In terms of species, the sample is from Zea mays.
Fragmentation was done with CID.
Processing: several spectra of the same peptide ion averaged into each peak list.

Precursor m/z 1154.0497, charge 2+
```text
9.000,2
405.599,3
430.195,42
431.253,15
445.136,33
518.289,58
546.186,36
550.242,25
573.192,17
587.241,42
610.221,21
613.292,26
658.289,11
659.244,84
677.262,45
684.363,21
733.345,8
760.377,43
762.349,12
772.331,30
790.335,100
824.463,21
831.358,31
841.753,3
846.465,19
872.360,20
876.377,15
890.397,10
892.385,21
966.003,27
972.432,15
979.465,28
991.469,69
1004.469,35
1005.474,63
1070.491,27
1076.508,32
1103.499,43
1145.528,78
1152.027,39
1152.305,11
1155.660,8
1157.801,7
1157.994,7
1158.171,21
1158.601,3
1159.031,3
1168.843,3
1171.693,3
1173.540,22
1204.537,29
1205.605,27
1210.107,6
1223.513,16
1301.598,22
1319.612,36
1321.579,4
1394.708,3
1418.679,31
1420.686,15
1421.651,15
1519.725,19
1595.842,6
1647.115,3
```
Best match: DVNTC(+57.02)SLVVDTVGEYHSGVGAK
Confidence: probable
Next best: nothing close
Modified residues: carbamidomethylation on C5; Formula: C97H155N27O36S; Calculated mass: 2306.0849 Da; Intensity explained: 44%; Backbone bonds with an ion: 10 of 21
What each peak is:
```text
9.000,2 <?>
405.599,3 <?>
430.195,42 <b4>
431.253,15 <y5>
445.136,33 <?>
518.289,58 <y6>
546.186,36 <?>
550.242,25 <?>
573.192,17 <b5-17>
587.241,42 <?>
610.221,21 <?>
613.292,26 <?>
658.289,11 <?>
659.244,84 <b6-18>
677.262,45 <b6>
684.363,21 <?>
733.345,8 <?>
760.377,43 <?>
762.349,12 <a7>
772.331,30 <b7-18>
790.335,100 <b7>
824.463,21 <?>
831.358,31 <?>
841.753,3 <?>
846.465,19 <?>
872.360,20 <b8-17>
876.377,15 <?>
890.397,10 <?>
892.385,21 <?>
966.003,27 <?>
972.432,15 <?>
979.465,28 <?>
991.469,69 <?>
1004.469,35 <y10>
1005.474,63 <?>
1070.491,27 <?>
1076.508,32 <?>
1103.499,43 <b10>
1145.528,78 <parent-17(2+)>
1152.027,39 <?>
1152.305,11 <?>
1155.660,8 <?>
1157.801,7 <?>
1157.994,7 <?>
1158.171,21 <?>
1158.601,3 <?>
1159.031,3 <?>
1168.843,3 <?>
1171.693,3 <?>
1173.540,22 <?>
1204.537,29 <b11>
1205.605,27 <?>
1210.107,6 <?>
1223.513,16 <?>
1301.598,22 <y13-18>
1319.612,36 <y13>
1321.579,4 <?>
1394.708,3 <?>
1418.679,31 <y14>
1420.686,15 <?>
1421.651,15 <?>
1519.725,19 <?>
1595.842,6 <?>
1647.115,3 <?>
```